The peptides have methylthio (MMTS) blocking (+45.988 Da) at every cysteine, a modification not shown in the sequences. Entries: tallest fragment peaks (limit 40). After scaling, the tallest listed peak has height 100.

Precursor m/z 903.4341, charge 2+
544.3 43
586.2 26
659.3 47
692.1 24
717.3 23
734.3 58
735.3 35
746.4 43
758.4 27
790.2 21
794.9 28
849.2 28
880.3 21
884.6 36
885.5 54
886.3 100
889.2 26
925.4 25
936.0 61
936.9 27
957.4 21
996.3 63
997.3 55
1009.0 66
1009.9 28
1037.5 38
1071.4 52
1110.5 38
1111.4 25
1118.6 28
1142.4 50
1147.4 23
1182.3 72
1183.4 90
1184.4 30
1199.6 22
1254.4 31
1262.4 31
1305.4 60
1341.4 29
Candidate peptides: {"GTDGAVYANAQVDPNSVK": "high, 90%"}
Theoretical neutral mass: 1804.8592 Da
Precursor mass error: -3.0 ppm
Explained intensity: 33%
Bonds covered: 8 of 17
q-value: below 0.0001
Measured neutral mass: 1804.854 Da
Order taken from the database: G1-V6, P14-K18
Fragment matches:
544.3: y5
659.3: y6
717.3: b8-H2O
758.4: y7
849.2: b9
886.3: y8
957.4: y9
1071.4: y10
1142.4: y11
1147.4: b12
1262.4: b13
1305.4: y12
1341.4: b14-H2O

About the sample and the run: The analysed material came from Bemisia tabaci. Experimental condition: material: whole adult insects; medium: cotton seedlings. Digested with trypsin. Note that the instrument was LTQ Orbitrap Velos. Fragment masses are of low resolution, good to about 0.5 m/z.